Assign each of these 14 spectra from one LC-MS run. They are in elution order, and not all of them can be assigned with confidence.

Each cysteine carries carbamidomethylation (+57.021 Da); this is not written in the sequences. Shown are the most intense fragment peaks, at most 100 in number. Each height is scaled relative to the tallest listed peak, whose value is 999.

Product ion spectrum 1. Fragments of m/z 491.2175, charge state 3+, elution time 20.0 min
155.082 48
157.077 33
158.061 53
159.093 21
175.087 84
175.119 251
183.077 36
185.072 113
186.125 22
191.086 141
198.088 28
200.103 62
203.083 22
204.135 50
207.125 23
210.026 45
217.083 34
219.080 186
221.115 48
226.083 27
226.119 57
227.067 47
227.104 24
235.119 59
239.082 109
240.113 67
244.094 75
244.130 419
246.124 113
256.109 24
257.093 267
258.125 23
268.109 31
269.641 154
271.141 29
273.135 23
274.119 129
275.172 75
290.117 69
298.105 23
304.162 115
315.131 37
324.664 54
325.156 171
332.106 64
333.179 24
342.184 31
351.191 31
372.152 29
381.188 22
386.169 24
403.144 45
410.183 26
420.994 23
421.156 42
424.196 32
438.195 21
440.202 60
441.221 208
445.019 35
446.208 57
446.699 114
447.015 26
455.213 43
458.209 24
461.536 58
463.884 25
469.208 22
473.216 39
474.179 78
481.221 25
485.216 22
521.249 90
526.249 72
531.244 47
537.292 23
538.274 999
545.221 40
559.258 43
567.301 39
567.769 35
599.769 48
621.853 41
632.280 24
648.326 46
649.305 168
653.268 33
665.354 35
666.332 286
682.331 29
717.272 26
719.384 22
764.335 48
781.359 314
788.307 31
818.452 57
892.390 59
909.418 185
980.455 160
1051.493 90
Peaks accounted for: 175.119 [y1] | 304.162 [y2] | 441.221 [y3] | 221.115 [y3^2] | 538.274 [y4] | 269.641 [y4^2] | 666.332 [y5] | 781.359 [y6] | 909.418 [y7] | 455.213 [y7^2] | 980.455 [y8] | 1051.493 [y9] | 526.249 [y9^2] | 599.769 [y10^2] | 274.119 [b2] | 421.156 [b3] | 424.196 [y3-NH3] | 521.249 [y4-NH3] | 648.326 [y5-H2O] | 649.305 [y5-NH3] | 324.664 [y5-H2O^2] | 325.156 [y5-NH3^2] | 764.335 [y6-NH3] | 892.390 [y7-NH3] | 446.208 [y7-H2O^2] | 446.699 [y7-NH3^2] | 567.769 [y10-CH4SO^2] | 256.109 [b2-H2O] | 403.144 [b3-H2O] | 474.179 [b4-H2O] | 545.221 [b5-H2O] | 788.307 [b7-H2O] | 246.124 [a2] | 485.216 [precursor-H2O^3] | 191.086 [int M(ox)A-CO] | 200.103 [int AQ] | 207.125 [int PH-CO] | 219.080 [int M(ox)A] | 226.119 [int QP] | 235.119 [int PH] | 244.094 [int QD] | 271.141 [int AAQ] | 290.117 [int M(ox)AA] | 315.131 [int AQD] | 372.152 [int QDQ] | 386.169 [int AAQD] | 469.208 [int QDQP] | 159.093 [imm W]
Proposed peptide: AW(ox)M(ox)AAQDQPHER
Confidence: moderate

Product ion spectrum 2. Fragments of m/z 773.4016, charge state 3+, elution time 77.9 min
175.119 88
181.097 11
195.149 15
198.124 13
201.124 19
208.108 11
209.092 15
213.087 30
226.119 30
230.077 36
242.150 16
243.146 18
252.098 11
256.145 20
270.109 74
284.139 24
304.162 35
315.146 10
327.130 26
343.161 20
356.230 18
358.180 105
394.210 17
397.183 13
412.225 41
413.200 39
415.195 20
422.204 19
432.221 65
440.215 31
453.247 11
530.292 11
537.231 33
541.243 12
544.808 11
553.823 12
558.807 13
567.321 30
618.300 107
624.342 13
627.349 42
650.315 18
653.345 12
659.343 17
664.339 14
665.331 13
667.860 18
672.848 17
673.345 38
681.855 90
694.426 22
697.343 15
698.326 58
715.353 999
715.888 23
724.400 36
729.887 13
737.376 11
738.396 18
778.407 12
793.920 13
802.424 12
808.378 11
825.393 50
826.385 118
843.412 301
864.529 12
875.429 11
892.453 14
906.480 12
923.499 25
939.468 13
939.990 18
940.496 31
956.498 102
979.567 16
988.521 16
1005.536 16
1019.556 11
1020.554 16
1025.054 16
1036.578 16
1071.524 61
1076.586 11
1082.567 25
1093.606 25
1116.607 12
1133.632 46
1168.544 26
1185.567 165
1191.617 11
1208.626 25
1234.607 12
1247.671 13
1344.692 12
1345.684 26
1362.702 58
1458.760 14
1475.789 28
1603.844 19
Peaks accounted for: 175.119 [y1] | 304.162 [y2] | 432.221 [y3] | 618.300 [y4] | 715.353 [y5] | 358.180 [y5^2] | 843.412 [y6] | 956.498 [y7] | 1071.524 [y8] | 1185.567 [y9] | 1082.567 [y18^2] | 252.098 [b3] | 422.204 [b5] | 537.231 [b6] | 650.315 [b7] | 892.453 [b9] | 1005.536 [b10] | 1133.632 [b11] | 567.321 [b11^2] | 1247.671 [b12] | 624.342 [b12^2] | 1362.702 [b13] | 681.855 [b13^2] | 1475.789 [b14] | 738.396 [b14^2] | 1603.844 [b15] | 802.424 [b15^2] | 415.195 [y3-NH3] | 697.343 [y5-H2O] | 698.326 [y5-NH3] | 826.385 [y6-NH3] | 413.200 [y6-H2O^2] | 939.468 [y7-NH3] | 1168.544 [y9-NH3] | 939.990 [y15-H2O^2] | 940.496 [y15-NH3^2] | 1025.054 [y17-H2O^2] | 875.429 [b9-NH3] | 1116.607 [b11-NH3] | 558.807 [b11-NH3^2] | 1344.692 [b13-H2O] | 1345.684 [b13-NH3] | 672.848 [b13-H2O^2] | 673.345 [b13-NH3^2] | 1458.760 [b14-NH3] | 729.887 [b14-NH3^2] | 793.920 [b15-NH3^2] | 394.210 [a5] | 198.124 [int QP-CO] | 226.119 [int QP] | 230.077 [int ND] | 242.150 [int IQ] | 243.146 [int NK] | 256.145 [int PW-CO] | 284.139 [int PW] | 315.146 [int WQ] | 343.161 [int DLN] | 356.230 [int LNK] | 541.243 [int PWQE]
Proposed peptide: GPN(-nh3)GLDLNKLKNDIQPWQER
Confidence: moderate

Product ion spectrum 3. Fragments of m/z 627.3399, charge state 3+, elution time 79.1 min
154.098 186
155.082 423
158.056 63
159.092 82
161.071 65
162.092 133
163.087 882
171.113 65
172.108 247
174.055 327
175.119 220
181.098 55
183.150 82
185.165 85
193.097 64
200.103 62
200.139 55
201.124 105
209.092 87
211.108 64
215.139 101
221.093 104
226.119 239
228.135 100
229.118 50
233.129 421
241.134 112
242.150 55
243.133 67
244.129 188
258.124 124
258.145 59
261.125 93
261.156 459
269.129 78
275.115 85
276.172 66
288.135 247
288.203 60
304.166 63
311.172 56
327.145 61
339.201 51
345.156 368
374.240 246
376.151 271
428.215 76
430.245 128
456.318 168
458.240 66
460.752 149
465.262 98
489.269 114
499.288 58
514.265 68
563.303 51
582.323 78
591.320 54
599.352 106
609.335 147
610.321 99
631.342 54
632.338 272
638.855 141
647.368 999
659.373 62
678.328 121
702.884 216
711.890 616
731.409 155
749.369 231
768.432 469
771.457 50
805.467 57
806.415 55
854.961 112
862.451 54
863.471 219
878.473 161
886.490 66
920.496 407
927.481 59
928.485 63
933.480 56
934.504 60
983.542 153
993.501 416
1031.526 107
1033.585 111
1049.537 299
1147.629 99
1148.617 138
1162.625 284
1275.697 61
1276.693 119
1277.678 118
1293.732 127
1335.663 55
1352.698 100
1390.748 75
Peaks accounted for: 261.156 [y2] | 374.240 [y3] | 489.269 [y4] | 659.373 [y6] | 1293.732 [y12] | 647.368 [y12^2] | 711.890 [y13^2] | 768.432 [y14^2] | 863.471 [y15^2] | 155.082 [b2] | 345.156 [b3] | 458.240 [b4] | 244.129 [y2-NH3] | 1276.693 [y12-NH3] | 638.855 [y12-NH3^2] | 702.884 [y13-H2O^2] | 854.961 [y15-NH3^2] | 327.145 [b3-H2O] | 430.245 [a4] | 610.321 [int PNGLDL] | 159.092 [imm W]
Proposed peptide: GPW(kyn)LEPLRGPNGLDLNK
Confidence: high
Bonds covered: 8 of 16 | Protein match: Photosystem II CP43 reaction center protein (psbC, P10898) | Protein's organism: Chlamydomonas reinhardtii | Order taken from the database: G1-P2, P6-N11, G12-L13, N16-K17

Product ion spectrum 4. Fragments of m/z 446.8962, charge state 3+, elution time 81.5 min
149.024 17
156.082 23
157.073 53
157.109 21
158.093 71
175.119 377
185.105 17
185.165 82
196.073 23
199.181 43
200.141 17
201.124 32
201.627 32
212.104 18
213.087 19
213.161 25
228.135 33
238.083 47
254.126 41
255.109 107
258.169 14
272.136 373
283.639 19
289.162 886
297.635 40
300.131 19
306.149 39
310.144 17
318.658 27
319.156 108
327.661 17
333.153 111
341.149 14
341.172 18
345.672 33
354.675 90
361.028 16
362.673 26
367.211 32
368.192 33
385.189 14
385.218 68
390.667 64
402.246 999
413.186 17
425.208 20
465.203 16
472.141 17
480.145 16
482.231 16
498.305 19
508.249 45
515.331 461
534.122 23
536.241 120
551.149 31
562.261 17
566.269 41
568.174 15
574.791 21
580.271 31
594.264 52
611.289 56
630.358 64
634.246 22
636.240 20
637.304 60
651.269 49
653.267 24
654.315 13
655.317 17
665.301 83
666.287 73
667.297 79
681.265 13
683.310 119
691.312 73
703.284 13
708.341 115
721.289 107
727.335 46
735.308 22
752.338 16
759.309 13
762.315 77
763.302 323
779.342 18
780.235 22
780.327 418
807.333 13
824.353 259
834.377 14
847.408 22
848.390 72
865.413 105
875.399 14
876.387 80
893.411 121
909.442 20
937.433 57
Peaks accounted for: 175.119 [y1] | 289.162 [y2] | 402.246 [y3] | 201.627 [y3^2] | 515.331 [y4] | 258.169 [y4^2] | 654.315 [y5] | 327.661 [y5^2] | 213.161 [b2] | 824.353 [b7] | 937.433 [b8] | 157.109 [y1-H2O] | 158.093 [y1-NH3] | 272.136 [y2-NH3] | 385.218 [y3-NH3] | 498.305 [y4-NH3] | 318.658 [y5-H2O^2] | 807.333 [b7-NH3] | 185.165 [a2] | 909.442 [a8] | 200.141 [int LN-CO] | 228.135 [int LN]
Proposed peptide: VLNTWADIINR with an aluminium ion in place of three protons (+23.958 Da); the site is not settled
Confidence: high
Protein match: Photosystem II protein D1 (psbA, P07753) | Protein's organism: Chlamydomonas reinhardtii

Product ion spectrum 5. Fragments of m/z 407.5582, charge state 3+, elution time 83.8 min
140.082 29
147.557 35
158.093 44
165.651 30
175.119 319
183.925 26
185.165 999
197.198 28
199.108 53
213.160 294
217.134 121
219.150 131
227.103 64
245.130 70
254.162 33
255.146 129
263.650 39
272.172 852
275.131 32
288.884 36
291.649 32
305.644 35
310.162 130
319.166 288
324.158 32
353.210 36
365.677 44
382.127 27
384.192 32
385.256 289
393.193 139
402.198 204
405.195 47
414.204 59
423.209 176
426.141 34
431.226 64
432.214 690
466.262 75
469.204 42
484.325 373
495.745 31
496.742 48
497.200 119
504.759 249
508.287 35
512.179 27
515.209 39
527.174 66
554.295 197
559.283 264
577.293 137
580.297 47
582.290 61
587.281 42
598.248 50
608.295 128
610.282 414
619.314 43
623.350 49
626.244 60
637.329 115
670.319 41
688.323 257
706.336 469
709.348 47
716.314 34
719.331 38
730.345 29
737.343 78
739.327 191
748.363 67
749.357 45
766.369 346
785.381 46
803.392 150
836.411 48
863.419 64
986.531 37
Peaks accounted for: 175.119 [y1] | 272.172 [y2] | 385.256 [y3] | 484.325 [y4] | 431.226 [y7^2] | 504.759 [y8^2] | 554.295 [y9^2] | 213.160 [b2] | 737.343 [b6] | 836.411 [b7] | 158.093 [y1-NH3] | 254.162 [y2-H2O] | 255.146 [y2-NH3] | 719.331 [b6-H2O] | 185.165 [a2]
Proposed peptide: LVFPEEVLPR, carrying a sodium ion in place of a proton (+21.982 Da) at an undetermined site
Confidence: high
Protein match: Photosystem II D2 protein (psbD, P06007) | Protein's organism: Chlamydomonas reinhardtii

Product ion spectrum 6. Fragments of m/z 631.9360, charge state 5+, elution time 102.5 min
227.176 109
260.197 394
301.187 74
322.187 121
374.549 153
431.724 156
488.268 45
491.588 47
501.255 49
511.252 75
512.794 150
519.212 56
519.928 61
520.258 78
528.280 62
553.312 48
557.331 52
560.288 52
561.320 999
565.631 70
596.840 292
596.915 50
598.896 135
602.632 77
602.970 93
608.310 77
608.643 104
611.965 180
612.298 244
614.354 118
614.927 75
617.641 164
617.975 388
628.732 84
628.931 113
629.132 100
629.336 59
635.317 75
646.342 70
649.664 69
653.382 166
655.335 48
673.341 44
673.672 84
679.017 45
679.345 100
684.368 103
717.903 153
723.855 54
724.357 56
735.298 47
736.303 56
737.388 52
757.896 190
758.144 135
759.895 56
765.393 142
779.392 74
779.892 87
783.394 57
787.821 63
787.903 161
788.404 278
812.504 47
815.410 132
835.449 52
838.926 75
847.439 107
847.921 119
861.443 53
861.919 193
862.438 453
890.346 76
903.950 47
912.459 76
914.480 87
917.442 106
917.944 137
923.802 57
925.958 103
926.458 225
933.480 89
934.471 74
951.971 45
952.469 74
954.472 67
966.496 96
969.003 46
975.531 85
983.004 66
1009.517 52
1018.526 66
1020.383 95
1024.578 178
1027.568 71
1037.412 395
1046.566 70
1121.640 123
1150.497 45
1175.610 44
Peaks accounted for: 260.197 [y2] | 557.331 [y5] | 812.504 [y7] | 1024.578 [y9] | 512.794 [y9^2] | 1121.640 [y10] | 561.320 [y10^2] | 374.549 [y10^3] | 596.840 [y11^2] | 653.382 [y12^2] | 717.903 [y13^2] | 602.632 [y16^3] | 951.971 [y17^2] | 528.280 [b5] | 684.368 [b7] | 815.410 [b8] | 914.480 [b9] | 1027.568 [b10] | 787.903 [b15^2] | 861.443 [b16^2] | 925.958 [b17^2] | 511.252 [b5-NH3] | 779.392 [b15-NH3^2] | 917.442 [b17-NH3^2] | 602.970 [y16^3 M+1] | 779.892 [b15-NH3^2 M+1] | 788.404 [b15^2 M+1] | 917.944 [b17-NH3^2 M+1] | 926.458 [b17^2 M+1] | 952.469 [y17^2 M+1]
Proposed peptide: KGDLNVGMVLILPEGFELAPPDRVPAEIK with a calcium ion in place of two protons (+37.947 Da); the site is not settled
Confidence: high
Protein match: Cytochrome f (petA, P23577) | Protein's organism: Chlamydomonas reinhardtii

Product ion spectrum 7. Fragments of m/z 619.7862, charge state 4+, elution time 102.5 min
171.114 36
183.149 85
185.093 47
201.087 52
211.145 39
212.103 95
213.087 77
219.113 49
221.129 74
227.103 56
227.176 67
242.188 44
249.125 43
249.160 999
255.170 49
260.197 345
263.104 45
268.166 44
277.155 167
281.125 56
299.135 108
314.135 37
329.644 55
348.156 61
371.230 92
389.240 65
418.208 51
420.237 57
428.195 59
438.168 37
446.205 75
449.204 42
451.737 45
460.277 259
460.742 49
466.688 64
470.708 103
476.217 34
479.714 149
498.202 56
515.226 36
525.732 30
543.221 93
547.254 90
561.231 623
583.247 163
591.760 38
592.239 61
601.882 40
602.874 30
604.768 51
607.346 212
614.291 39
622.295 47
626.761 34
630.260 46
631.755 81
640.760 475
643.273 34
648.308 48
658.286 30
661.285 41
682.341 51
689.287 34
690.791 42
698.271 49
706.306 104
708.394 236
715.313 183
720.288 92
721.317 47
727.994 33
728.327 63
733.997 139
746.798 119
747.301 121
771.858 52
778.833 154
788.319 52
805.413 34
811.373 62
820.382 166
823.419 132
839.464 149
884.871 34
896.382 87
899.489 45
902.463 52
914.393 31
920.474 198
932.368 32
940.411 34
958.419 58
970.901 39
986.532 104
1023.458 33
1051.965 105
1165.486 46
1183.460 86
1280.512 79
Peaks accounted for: 260.197 [y2] | 389.240 [y3] | 460.277 [y4] | 607.346 [y5] | 708.394 [y6] | 823.419 [y7] | 920.474 [y8] | 460.742 [y8^2] | 630.260 [y11^2] | 715.313 [y13^2] | 771.858 [y14^2] | 820.382 [y15^2] | 1023.458 [y19^2] | 1051.965 [y20^2] | 277.155 [b2] | 242.188 [y2-H2O] | 371.230 [y3-H2O] | 805.413 [y7-H2O] | 902.463 [y8-H2O] | 451.737 [y8-H2O^2] | 706.306 [y13-H2O^2] | 811.373 [y15-H2O^2] | 249.160 [a2] | 212.103 [int PGG] | 268.166 [int PLG] | 299.135 [int PGGS] | 314.135 [int PDT] | 348.156 [int FAE] | 446.205 [int PGGSF] | 449.204 [int TFAE] | 561.231 [int PGGSFD] | 661.285 [int PDTFAE]
Proposed peptide: LYPGGSFDPLGLADDPDTFAELK with a calcium ion in place of two protons (+37.947 Da) (unlocalised)
Confidence: high
Protein match: Chlorophyll a-b binding protein, chloroplastic (LhcII-4, Q93VE0) | Protein's organism: Chlamydomonas reinhardtii

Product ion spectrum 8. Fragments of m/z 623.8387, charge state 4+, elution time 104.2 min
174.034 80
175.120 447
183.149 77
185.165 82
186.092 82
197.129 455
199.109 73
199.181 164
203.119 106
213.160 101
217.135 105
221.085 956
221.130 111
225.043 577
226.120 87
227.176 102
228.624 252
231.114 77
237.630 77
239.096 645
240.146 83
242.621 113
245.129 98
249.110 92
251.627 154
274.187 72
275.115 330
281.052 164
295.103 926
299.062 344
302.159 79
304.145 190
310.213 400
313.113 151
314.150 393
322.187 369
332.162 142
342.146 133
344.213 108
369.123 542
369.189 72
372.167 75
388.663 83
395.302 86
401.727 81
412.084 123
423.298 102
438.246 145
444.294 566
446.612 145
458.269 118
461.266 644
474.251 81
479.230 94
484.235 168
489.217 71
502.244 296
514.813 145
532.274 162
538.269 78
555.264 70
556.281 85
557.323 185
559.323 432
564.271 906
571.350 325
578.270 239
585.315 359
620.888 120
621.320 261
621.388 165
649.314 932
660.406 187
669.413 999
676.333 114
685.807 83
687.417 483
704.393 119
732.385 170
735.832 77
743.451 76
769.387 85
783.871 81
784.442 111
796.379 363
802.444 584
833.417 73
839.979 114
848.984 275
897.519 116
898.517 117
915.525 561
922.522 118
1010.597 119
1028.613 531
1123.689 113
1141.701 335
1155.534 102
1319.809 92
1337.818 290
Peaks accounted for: 175.120 [y1] | 274.187 [y2] | 444.294 [y4] | 559.323 [y5] | 687.417 [y6] | 344.213 [y6^2] | 802.444 [y7] | 401.727 [y7^2] | 915.525 [y8] | 458.269 [y8^2] | 1028.613 [y9] | 514.813 [y9^2] | 1141.701 [y10] | 571.350 [y10^2] | 620.888 [y11^2] | 1337.818 [y12] | 669.413 [y12^2] | 446.612 [y12^3] | 848.984 [y15^2] | 922.522 [y16^2] | 304.145 [b2] | 502.244 [b4] | 251.627 [b4^2] | 649.314 [b5] | 796.379 [b6] | 1155.534 [b9] | 578.270 [b9^2] | 676.333 [b11^2] | 784.442 [y7-H2O] | 897.519 [y8-H2O] | 1010.597 [y9-H2O] | 1123.689 [y10-H2O] | 1319.809 [y12-H2O] | 660.406 [y12-H2O^2] | 839.979 [y15-H2O^2] | 240.146 [b2-CH4SO] | 438.246 [b4-CH4SO] | 484.235 [b4-H2O] | 242.621 [b4-H2O^2] | 585.315 [b5-CH4SO] | 732.385 [b6-CH4SO] | 474.251 [a4] | 621.320 [a5] | 185.165 [int VL-CO] | 197.129 [int PV] | 199.109 [int PT] | 199.181 [int LL-CO] | 213.160 [int VL] | 217.135 [int FP-CO] | 227.176 [int LL] | 245.129 [int FP] | 310.213 [int PVL] | 423.298 [int PVLL] | 621.388 [y11^2 M+1] | 898.517 [y8-H2O M+1]
Proposed peptide: RM(ox)PTFFE(-h2o)TFPVLLLDKDGIVR
Confidence: moderate
Could also be: RM(ox)PTFFET(-h2o)FPVLLLDKDGIVR (very low)
Localization is not certain.
Protein match: Photosystem II CP47 reaction center protein (psbB, P37255) | Protein's organism: Chlamydomonas reinhardtii

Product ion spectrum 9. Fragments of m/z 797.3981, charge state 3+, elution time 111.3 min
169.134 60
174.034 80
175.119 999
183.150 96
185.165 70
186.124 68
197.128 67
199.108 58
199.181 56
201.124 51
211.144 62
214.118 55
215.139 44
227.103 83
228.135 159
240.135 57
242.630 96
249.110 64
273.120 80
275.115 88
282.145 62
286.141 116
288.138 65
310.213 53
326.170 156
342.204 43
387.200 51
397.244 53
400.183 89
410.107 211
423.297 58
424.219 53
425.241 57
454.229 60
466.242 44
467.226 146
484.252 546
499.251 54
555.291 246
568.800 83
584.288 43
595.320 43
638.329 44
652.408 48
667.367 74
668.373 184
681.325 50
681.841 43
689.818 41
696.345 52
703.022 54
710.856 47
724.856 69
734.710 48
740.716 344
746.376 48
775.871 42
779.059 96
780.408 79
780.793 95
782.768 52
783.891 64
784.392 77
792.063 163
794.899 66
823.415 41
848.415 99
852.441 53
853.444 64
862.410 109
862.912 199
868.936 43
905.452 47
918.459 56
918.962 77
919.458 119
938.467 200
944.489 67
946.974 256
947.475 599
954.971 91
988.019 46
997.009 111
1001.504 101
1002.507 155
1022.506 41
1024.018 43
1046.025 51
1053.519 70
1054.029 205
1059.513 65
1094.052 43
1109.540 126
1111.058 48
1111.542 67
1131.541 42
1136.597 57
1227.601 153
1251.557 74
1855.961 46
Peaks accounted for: 175.119 [y1] | 387.200 [y3] | 484.252 [y4] | 242.630 [y4^2] | 555.291 [y5] | 668.373 [y6] | 944.489 [y8] | 1001.504 [y9] | 689.818 [y12^2] | 852.441 [y15^2] | 286.141 [b3] | 400.183 [b4] | 499.251 [b5] | 273.120 [y2-NH3] | 466.242 [y4-H2O] | 467.226 [y4-NH3] | 288.138 [int VGM]
Proposed peptide: GDLNVGMVLILPEGFELAPPDR + a calcium ion in place of two protons (+37.947 Da) (site open)
Confidence: high
Protein match: Cytochrome f (petA, P23577) | Protein's organism: Chlamydomonas reinhardtii

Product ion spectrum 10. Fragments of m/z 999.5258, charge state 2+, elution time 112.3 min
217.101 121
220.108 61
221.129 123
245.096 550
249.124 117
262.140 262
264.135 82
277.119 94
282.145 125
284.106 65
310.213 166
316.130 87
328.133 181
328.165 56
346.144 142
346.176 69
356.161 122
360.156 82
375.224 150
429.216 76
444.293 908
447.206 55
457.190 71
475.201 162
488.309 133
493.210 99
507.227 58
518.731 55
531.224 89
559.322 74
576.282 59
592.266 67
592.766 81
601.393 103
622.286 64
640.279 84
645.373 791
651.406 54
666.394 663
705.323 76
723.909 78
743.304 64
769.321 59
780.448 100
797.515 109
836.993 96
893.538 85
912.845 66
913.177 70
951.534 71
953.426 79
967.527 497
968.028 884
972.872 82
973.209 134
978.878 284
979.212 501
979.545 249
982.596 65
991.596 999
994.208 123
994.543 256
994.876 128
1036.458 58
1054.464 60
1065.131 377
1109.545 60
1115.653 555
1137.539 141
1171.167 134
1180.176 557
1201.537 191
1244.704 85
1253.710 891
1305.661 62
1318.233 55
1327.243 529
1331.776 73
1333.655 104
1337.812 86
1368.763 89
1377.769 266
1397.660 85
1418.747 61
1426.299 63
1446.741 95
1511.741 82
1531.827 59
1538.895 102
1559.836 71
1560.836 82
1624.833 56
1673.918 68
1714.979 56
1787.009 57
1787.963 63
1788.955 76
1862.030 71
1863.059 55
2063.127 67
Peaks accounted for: no ion series assigned
Proposed peptide: unassigned

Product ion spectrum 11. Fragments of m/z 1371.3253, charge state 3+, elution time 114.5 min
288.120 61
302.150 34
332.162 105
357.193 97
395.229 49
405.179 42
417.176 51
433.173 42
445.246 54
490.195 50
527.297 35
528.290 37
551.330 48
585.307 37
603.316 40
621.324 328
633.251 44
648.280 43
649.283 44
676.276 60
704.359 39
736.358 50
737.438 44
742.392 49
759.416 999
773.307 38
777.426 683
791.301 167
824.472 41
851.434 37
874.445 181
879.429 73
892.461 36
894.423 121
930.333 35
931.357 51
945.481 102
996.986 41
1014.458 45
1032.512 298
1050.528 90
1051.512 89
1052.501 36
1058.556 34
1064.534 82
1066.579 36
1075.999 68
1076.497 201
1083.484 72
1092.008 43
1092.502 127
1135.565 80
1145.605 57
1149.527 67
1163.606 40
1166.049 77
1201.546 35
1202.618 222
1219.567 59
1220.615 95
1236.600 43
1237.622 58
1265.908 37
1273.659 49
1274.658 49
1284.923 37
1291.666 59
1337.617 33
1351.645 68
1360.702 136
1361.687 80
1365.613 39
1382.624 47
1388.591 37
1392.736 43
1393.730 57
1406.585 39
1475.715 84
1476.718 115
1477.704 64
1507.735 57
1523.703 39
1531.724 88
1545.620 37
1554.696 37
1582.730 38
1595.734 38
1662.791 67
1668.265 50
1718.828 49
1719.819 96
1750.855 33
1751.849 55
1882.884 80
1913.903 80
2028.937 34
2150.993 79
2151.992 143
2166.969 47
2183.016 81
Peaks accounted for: no ion series assigned
Proposed peptide: unassigned

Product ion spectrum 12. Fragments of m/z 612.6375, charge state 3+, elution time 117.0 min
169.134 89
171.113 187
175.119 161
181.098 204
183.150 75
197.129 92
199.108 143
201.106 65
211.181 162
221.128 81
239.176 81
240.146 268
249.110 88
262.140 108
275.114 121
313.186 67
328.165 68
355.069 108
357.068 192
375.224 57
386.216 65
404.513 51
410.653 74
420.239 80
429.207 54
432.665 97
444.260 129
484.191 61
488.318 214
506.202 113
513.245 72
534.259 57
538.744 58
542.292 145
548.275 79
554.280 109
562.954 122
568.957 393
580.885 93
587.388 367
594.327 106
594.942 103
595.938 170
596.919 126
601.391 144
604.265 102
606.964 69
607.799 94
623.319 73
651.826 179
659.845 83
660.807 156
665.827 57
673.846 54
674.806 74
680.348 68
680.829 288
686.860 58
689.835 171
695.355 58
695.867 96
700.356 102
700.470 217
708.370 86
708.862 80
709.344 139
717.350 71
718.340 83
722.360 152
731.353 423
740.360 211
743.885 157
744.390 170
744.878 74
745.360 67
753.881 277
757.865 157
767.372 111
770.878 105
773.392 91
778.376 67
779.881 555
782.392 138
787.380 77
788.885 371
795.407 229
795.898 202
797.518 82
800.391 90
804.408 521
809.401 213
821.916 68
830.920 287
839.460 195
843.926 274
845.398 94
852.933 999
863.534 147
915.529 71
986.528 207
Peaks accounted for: 262.140 [y2] | 375.224 [y3] | 601.391 [y5] | 797.518 [y7] | 680.348 [y11^2] | 753.881 [y12^2] | 804.408 [y13^2] | 852.933 [y14^2] | 568.957 [y14^3] | 744.878 [y12-H2O^2] | 795.407 [y13-H2O^2] | 795.898 [y13-NH3^2] | 843.926 [y14-H2O^2] | 201.106 [a2] | 606.964 [precursor-NH3^3]
Proposed peptide: MPTFFETFPVLLLDK + a calcium ion in place of two protons (+37.947 Da) (site open)
Confidence: high
Protein match: Photosystem II CP47 reaction center protein (psbB, P37255) | Protein's organism: Chlamydomonas reinhardtii

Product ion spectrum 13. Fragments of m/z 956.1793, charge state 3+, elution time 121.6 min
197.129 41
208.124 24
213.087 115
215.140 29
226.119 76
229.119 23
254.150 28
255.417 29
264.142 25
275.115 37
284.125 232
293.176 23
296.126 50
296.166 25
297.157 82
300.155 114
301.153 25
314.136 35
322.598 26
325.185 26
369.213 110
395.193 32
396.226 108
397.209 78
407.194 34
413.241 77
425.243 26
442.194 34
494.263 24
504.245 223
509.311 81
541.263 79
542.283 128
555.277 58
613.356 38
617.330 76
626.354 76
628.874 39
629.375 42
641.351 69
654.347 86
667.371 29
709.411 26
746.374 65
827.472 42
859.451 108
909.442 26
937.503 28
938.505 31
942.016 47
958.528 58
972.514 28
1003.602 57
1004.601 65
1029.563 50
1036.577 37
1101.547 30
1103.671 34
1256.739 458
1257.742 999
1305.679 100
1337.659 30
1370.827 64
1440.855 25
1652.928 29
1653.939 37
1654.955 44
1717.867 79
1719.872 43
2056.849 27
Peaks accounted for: 407.194 [y3] | 504.245 [y4] | 617.330 [y5] | 746.374 [y6] | 859.451 [y7] | 958.528 [y8] | 1029.563 [y9] | 1305.679 [y11] | 1717.867 [y15] | 300.155 [b3] | 413.241 [b4] | 542.283 [b5] | 641.351 [b6] | 937.503 [b9] | 1036.577 [b10] | 226.119 [y2-H2O] | 613.356 [a6] | 296.126 [int PDT-H2O] | 297.157 [int PQA] | 314.136 [int PDT] | 325.185 [int VPQ] | 396.226 [int VPQA] | 425.243 [int VLPD] | 509.311 [int PQAVL] | 938.505 [b9 M+1]
Proposed peptide: AVEIEVPQAVLPDTVFEAVIELPYD(-h2o)K
Confidence: low

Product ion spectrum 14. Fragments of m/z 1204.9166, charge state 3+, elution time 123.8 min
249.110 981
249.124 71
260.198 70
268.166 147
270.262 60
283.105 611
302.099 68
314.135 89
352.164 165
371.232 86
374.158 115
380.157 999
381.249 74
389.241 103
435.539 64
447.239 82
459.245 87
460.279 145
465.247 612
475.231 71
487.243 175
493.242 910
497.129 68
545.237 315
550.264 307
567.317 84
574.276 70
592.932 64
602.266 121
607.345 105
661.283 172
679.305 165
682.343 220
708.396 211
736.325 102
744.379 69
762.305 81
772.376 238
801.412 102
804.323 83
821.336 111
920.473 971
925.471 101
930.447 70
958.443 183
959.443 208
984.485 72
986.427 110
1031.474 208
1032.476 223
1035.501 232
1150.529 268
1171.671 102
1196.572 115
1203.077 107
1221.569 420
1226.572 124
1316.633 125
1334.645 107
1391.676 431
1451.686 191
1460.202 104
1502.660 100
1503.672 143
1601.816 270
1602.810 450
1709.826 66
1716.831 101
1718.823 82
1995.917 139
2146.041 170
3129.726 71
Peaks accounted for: 260.198 [y2] | 389.241 [y3] | 460.279 [y4] | 607.345 [y5] | 708.396 [y6] | 920.473 [y8] | 1035.501 [y9] | 1150.529 [y10] | 1221.569 [y11] | 1334.645 [y12] | 1391.676 [y13] | 1601.816 [y15] | 801.412 [y15^2] | 1716.831 [y16] | 762.305 [b8] | 1451.686 [b14] | 1196.572 [b24^2] | 1503.672 [b30^2] | 371.232 [y3-H2O] | 1316.633 [y12-H2O] | 744.379 [y14-NH3^2] | 268.166 [int GPL] | 302.099 [int ADD] | 314.135 [int PDT] | 381.249 [int PLGL] | 567.317 [int PLGLAD] | 661.283 [int PDTFAE] | 1602.810 [y15 M+1]
Proposed peptide: VNGGPLGEGLDKLYPGGSFDPLGLADDPDTFAELK and a potassium ion in place of a proton (+37.956 Da), position not fixed by the fragments
Confidence: low

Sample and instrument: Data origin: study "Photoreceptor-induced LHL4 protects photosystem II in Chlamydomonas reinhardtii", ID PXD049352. Species: Chlamydomonas reinhardtii. For digestion, trypsin was used. Spectra were acquired on Orbitrap Exploris 480.